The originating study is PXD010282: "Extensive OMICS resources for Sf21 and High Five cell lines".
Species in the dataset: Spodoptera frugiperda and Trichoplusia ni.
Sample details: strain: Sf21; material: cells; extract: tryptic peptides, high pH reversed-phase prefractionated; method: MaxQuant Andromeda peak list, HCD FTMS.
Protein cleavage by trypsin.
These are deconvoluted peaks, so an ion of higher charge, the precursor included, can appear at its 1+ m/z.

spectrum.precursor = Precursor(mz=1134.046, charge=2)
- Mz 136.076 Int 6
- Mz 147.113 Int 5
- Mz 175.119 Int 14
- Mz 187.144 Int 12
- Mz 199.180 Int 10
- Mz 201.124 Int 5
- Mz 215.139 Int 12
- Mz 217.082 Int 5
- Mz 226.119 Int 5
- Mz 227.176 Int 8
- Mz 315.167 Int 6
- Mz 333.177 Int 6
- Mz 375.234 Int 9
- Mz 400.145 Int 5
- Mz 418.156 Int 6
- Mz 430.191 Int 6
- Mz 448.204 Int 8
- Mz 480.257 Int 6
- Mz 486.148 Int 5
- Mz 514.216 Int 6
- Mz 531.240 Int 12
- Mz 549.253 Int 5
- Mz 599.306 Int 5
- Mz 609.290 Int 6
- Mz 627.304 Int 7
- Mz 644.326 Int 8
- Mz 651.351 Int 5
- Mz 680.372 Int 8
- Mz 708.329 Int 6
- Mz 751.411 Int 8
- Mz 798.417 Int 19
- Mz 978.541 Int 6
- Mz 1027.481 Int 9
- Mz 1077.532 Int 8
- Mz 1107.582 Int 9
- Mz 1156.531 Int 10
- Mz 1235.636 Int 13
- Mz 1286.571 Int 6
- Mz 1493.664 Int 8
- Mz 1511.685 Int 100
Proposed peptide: ILTDSNLPQEENDFFESLR (0.90)
PTMs: none; Elemental formula: C99H151N25O36; Calculated monoisotopic mass: 2266.0754 Da; Bonds covered: 8 of 18; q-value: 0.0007; From protein: poly(A)-specific ribonuclease (LOC118263682, A0A2H1WY06); Protein positions: 176-194; Residues whose order the peaks leave open: T3-N6, L7-E10, N12-D13, F15-E16, S17-L18
Matched peaks:
| m/z | ion |
|---|---|
| 175.119 | y1 |
| 375.234 | y3 |
| 651.351 | y5 |
| 798.417 | y6 |
| 1027.481 | y8 |
| 1156.531 | y9 |
| 227.176 | b2 |
| 644.326 | b6 |
| 1493.664 | y12-NH3 |
| 627.304 | b6-NH3 |
| 199.180 | a2 |
| 315.167 | SNL internal |
| 418.156 | TDSN internal |
| 430.191 | DSNL internal |